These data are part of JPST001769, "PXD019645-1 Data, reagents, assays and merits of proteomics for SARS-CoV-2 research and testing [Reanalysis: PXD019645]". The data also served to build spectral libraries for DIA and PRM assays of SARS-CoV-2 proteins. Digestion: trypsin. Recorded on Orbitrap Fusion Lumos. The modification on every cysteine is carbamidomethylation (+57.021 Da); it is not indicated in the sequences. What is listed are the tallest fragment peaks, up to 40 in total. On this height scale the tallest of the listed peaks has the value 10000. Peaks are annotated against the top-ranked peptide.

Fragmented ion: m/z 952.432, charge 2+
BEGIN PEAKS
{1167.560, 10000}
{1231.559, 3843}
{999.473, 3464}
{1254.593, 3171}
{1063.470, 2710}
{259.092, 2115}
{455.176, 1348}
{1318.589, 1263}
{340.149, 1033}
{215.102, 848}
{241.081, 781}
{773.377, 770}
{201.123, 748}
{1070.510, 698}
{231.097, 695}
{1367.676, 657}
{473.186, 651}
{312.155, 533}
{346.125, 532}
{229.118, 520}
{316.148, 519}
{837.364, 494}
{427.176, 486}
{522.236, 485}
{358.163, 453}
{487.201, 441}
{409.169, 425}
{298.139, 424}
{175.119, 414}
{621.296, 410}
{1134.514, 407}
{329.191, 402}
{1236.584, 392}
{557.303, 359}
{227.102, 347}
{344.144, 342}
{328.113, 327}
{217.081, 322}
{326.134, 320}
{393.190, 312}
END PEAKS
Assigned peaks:
175.119 y1
393.190 y3
522.236 y4
621.296 y5
1063.470 y9
1134.514 y10
1231.559 y11
1318.589 y12
259.092 b2
358.163 b3
473.186 b4
329.191 y3-CH4SO
557.303 y5-CH4SO
773.377 y7-CH4SO
999.473 y9-CH4SO
1070.510 y10-CH4SO
1167.560 y11-CH4SO
1254.593 y12-CH4SO
1367.676 y13-CH4SO
241.081 b2-H2O
340.149 b3-H2O
455.176 b4-H2O
231.097 a2
298.139 int APE
316.148 int DLS
326.134 int EVD-H2O
328.113 int ESE-H2O
344.144 int EVD
346.125 int ESE
Ranked matches: {"EEVDLSPAPESEVEAM[Oxidation]R": "99%"}
Elemental formula: C78H126N20O33S
Monoisotopic mass: 1902.8517 Da
Intensity explained: 88%
Order not shown by the fragments: P9-E12, A15-M16